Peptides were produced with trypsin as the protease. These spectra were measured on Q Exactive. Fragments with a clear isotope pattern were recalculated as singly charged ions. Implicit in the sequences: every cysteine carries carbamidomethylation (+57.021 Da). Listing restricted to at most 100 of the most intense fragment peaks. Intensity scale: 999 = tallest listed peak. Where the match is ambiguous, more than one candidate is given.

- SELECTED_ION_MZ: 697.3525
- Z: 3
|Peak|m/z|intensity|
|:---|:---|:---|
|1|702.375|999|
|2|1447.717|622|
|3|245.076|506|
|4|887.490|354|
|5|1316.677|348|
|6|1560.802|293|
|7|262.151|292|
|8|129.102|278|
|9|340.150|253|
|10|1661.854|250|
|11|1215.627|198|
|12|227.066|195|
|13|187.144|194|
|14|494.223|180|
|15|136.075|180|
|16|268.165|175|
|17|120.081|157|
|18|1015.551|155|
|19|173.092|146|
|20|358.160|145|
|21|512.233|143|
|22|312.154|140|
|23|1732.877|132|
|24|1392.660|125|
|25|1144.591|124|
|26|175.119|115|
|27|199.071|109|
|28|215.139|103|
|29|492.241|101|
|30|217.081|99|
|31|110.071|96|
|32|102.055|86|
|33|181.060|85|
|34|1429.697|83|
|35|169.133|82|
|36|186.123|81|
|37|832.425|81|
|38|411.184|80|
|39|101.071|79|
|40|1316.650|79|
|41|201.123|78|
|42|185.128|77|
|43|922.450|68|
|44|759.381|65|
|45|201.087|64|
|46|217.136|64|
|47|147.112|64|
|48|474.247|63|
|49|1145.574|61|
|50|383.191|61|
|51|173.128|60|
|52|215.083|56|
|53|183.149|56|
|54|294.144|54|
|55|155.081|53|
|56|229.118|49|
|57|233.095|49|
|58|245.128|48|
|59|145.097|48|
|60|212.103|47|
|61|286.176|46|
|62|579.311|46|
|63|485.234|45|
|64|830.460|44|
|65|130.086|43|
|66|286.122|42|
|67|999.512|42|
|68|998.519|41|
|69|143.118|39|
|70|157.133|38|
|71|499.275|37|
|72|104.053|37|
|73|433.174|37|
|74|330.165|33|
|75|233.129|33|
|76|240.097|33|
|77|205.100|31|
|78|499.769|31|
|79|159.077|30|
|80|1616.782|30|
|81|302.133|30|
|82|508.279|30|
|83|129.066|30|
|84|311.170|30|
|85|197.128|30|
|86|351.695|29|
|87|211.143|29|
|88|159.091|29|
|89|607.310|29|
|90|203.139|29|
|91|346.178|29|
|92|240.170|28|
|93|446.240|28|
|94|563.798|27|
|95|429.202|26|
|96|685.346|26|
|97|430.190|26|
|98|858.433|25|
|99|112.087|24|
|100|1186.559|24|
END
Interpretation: EDLATIMTAEQGKPITESR
Certainty: firm
Not ruled out: none in contention
Molecular formula: C87H148N24O33S; Mass error: -0.2 ppm; Bond coverage: 14 of 18; Residues whose order the peaks leave open: E1-D2, G12-K13, P14-I15, T16-E17
Peak labels:
y1	175.119
y2	262.151
y4	492.241
y6	702.375
y6++	351.695
y8	887.490
y9	1015.551
y9++	508.279
y10	1144.591
y11	1215.627
y12	1316.677
y13	1447.717
y14	1560.802
y15	1661.854
y16	1732.877
b2	245.076
b3	358.160
y6-NH3	685.346
y9-NH3	998.519
y9-H2O++	499.275
y9-NH3++	499.769
y10-H2O++	563.798
y13-H2O	1429.697
y16-NH3++	858.433
b2-H2O	227.066
b3-H2O	340.150
b4-H2O	411.184
b5-H2O	512.233
a1	102.055
a2	217.081
a3	330.165
internal AT-CO	145.097
internal AT-H2O	155.081
internal LA-CO	157.133
internal AT	173.092
internal PI-CO	183.149
internal LA	185.128
internal GK	186.123
internal TI-CO	187.144
internal TI-H2O	197.128
internal AE	201.087
internal DL-CO	201.123
internal MT-CO	205.100
internal PI	211.143
internal MT-H2O	215.083
internal TI	215.139
internal DL	229.118
internal MT	233.095
internal LAT-H2O	268.165
internal LAT	286.176
internal TAE	302.133
internal TIM	346.178
internal TAEQ	430.190
internal MTAE	433.174
imm. Q	101.071
imm. M	104.053
imm. R-NH3	112.087